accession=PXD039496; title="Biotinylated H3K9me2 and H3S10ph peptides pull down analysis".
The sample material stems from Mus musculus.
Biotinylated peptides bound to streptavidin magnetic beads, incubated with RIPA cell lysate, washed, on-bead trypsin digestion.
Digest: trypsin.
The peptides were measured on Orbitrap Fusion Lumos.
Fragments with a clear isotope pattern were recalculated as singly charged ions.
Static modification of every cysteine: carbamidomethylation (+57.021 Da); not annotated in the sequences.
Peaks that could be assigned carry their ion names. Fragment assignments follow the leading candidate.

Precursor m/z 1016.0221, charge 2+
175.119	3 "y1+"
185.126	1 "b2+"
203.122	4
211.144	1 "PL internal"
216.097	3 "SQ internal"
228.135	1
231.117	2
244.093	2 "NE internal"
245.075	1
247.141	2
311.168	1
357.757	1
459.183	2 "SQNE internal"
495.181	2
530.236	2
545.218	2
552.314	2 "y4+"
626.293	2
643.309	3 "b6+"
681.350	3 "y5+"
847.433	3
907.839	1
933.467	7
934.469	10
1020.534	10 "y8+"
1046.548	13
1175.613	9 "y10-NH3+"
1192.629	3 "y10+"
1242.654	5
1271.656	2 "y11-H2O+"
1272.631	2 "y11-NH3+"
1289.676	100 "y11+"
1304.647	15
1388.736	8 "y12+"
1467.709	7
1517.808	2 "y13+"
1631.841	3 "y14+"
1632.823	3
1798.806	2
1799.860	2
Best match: LASQNEVPATPLEELTYR, probability 99%
Modified residues: none | Monoisotopic mass: 2030.0320 Da | Mass error: -1.2 ppm | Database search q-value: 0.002 | From protein: PWWP domain-containing DNA repair factor 3A (Pwwp3a, Q6DID5) | Location: 71-88 | Termini: one end was not made by the enzyme